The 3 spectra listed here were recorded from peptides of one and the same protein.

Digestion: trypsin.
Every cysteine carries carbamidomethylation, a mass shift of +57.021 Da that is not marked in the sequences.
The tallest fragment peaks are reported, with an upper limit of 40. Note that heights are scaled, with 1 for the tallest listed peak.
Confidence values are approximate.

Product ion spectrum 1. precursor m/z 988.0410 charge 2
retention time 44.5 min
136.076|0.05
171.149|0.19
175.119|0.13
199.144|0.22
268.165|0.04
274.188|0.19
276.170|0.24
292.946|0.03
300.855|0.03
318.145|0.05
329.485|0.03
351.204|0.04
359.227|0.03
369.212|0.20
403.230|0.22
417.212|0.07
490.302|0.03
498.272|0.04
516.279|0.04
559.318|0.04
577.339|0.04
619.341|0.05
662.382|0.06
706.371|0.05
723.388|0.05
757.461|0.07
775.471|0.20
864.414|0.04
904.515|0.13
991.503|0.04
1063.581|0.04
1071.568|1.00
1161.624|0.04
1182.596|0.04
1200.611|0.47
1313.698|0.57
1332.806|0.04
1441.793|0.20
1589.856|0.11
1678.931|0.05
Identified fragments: 175.119 [y(1)], 274.188 [y(2)], 403.230 [y(3)], 1071.568 [y(9)], 1200.611 [y(10)], 1313.698 [y(11)], 1441.793 [y(12)], 199.144 [b(2)], 662.382 [b(6)], 775.471 [b(7)], 904.515 [b(8)], 1182.596 [y(10)-H2O], 268.165 [b(3)-H2O], 369.212 [b(4)-H2O], 516.279 [b(5)-H2O], 757.461 [b(7)-H2O], 171.149 [a(2)], 276.170 [int. FK], 490.302 [int. TFKL]
Ranking:
- VVSTFKLEPETLLDEVR (confident)

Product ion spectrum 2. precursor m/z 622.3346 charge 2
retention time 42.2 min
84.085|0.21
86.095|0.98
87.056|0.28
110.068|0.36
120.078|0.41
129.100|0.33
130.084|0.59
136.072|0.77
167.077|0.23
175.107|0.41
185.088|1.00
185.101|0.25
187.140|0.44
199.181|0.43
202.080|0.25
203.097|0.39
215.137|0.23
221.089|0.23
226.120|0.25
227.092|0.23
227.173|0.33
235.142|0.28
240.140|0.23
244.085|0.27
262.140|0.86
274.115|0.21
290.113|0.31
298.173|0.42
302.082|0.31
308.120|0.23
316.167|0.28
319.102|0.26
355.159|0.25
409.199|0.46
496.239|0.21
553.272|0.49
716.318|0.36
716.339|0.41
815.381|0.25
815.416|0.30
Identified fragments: 262.140 [y(2)], 409.199 [y(3)], 496.239 [y(4)], 553.272 [y(5)], 716.318 [y(6)], 815.381 [y(7)], 203.097 [b(2)], 129.100 [y(1)-H2O], 130.084 [y(1)-NH3], 185.088 [b(2)-H2O], 298.173 [b(3)-H2O], 175.107 [a(2)], 187.140 [int. TL-CO], 199.181 [int. LL-CO], 215.137 [int. TL], 221.089 [int. YG], 227.173 [int. LL], 290.113 [int. YGS-H2O], 308.120 [int. YGS], 86.095 [L/I immonium], 120.078 [F immonium], 136.072 [Y immonium]
Ranking:
- TTLLVYGSFDK (confident)

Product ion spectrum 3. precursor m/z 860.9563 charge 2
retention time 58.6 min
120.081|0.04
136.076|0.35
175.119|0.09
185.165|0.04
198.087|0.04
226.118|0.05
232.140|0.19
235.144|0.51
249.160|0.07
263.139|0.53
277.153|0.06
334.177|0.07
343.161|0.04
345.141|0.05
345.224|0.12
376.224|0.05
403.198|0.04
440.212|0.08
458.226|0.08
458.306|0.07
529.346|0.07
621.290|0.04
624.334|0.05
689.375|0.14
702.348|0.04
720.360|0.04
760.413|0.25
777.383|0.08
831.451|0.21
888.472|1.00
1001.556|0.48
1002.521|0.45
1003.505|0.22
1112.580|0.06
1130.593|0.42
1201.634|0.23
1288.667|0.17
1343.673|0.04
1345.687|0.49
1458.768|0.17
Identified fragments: 175.119 [y(1)], 232.140 [y(2)], 345.224 [y(3)], 458.306 [y(4)], 529.346 [y(5)], 689.375 [y(6)], 760.413 [y(7)], 831.451 [y(8)], 888.472 [y(9)], 1001.556 [y(10)], 1130.593 [y(11)], 1201.634 [y(12)], 1288.667 [y(13)], 1345.687 [y(14)], 1458.768 [y(15)], 263.139 [b(2)], 376.224 [b(3)], 720.360 [b(7)], 1112.580 [y(11)-H2O], 702.348 [b(7)-H2O], 235.144 [a(2)], 249.160 [int. YL-CO], 277.153 [int. YL], 334.177 [int. YLG], 345.141 [int. GSAE], 136.076 [Y immonium]
Ranking:
- VYLGSAELGAACALLGR (confident)

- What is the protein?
  Aconitate hydratase B (acnB, P56418, Helicobacter pylori).

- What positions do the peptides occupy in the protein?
  TTLLVYGSFDK (125-135), VVSTFKLEPETLLDEVR (315-331), VYLGSAELGAACALLGR (800-816).

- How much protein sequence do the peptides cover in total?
  The protein has 852 residues and they cover 45 of them (5%).